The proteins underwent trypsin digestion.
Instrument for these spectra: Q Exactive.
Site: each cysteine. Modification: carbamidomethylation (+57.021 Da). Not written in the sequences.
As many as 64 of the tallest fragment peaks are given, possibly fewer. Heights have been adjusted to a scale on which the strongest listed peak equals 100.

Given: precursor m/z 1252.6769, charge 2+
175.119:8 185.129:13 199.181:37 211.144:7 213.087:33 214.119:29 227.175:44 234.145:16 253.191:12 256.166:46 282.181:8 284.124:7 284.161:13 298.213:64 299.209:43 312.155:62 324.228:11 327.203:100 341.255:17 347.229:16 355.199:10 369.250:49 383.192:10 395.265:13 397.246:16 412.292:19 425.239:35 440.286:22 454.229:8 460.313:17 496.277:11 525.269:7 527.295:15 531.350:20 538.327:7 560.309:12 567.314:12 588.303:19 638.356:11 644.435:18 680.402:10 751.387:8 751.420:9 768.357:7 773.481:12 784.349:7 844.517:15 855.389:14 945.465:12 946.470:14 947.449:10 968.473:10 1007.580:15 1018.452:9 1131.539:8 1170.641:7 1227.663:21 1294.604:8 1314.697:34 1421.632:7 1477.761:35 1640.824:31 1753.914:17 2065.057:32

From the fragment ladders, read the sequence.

With m/z 1252.6769 and charge 2+, the precursor has a neutral mass of 2503.339 Da.

From a start of water plus a proton (19.018), the y ions read from the C-terminal end:
y2 234.145: +215.127 = a gap, perhaps K + S
y3 347.229: +113.084 = L/I
y4 460.313: +113.084 = L/I
y5 531.350: +71.037 = A
y6 644.435: +113.085 = L/I
y7 773.481: +129.046 = E
y8 844.517: +71.036 = A
y9 1007.580: +163.063 = Y
y10 1170.641: +163.061 = Y
y11 1227.663: +57.022 = G
y12 1314.697: +87.034 = S
y13 1477.761: +163.064 = Y
y14 1640.824: +163.063 = Y
y15 1753.914: +113.090 = L/I
y? 2065.057: +311.143 = a gap, not read here
Between the last y ion and the whole peptide (MH+): 439.29 = a gap, not read here

Start at 1.007 (a proton) and follow the b series from the N-terminus:
b2 227.175: +226.168 = tentatively L/I + L/I
b3 298.213: +71.038 = A
b4 369.250: +71.037 = A
b5 440.286: +71.036 = A

Putting the steps together: [226.168]AAA[311.143]LYYSGYYAELALL[215.127]. This is not a full sequence. L = Leu or Ile.

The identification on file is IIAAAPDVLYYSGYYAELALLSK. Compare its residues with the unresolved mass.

II accounts for the 226.168 gap (calc. 226.168).
PDV accounts for the 311.143 gap (calc. 311.148).
SK accounts for the 215.127 gap (calc. 215.127).
Calculated mass 2503.325 Da; observed 2503.339 Da.

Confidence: 90%
Matched peaks: {"185.129": "int(IA)", "199.181": "a2", "213.087": "int(PD)", "214.119": "int(AAA)", "227.175": "b2", "234.145": "y2", "256.166": "int(IAA)", "284.124": "int(APD)", "298.213": "b3", "312.155": "int(PDV)", "327.203": "int(IAAA)", "341.255": "a4", "347.229": "y3", "369.250": "b4", "383.192": "int(APDV)", "412.292": "a5", "425.239": "int(PDVL)", "440.286": "b5", "460.313": "y4", "531.350": "y5", "588.303": "int(PDVLY)", "644.435": "y6", "773.481": "y7", "844.517": "y8", "1007.580": "y9", "1170.641": "y10", "1227.663": "y11", "1314.697": "y12", "1477.761": "y13", "1640.824": "y14", "1753.914": "y15", "2065.057": "y18"}